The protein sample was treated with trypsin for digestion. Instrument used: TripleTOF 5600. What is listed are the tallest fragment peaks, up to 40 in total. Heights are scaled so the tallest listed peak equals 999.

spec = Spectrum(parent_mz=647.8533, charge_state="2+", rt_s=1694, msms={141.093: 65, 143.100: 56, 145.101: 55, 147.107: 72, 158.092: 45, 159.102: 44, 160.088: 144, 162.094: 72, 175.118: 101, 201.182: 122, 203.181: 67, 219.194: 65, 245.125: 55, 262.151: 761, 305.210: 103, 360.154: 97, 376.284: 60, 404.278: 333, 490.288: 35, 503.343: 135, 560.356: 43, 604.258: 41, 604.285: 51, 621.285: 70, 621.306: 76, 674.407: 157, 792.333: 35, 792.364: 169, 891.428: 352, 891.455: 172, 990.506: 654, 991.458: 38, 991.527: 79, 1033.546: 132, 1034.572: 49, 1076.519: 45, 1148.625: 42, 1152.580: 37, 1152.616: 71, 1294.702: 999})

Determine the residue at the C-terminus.
That is arginine (R).

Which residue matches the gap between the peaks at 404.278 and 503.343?
Taking the difference yields 99.065, in agreement with valine (V), residue mass 99.068.

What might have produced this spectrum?
(+304.21)-VVGNPFDSR, probability 99%

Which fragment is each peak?
| m/z | ion |
|---|---|
| 158.09 | y1-NH3 |
| 175.12 | y1 |
| 245.13 | y2-NH3 |
| 262.15 | y2 |
| 305.21 | tag ion |
| 360.15 | y3-NH3 |
| 376.28 | a1 |
| 404.28 | b1 |
| 503.34 | b2 |
| 560.36 | b3 |
| 604.26 | y5-NH3 |
| 621.31 | y5 |
| 674.41 | b4 |
| 792.36 | y7 |
| 891.43 | y8 |
| 1033.55 | b7 |
| 1294.70 | parent |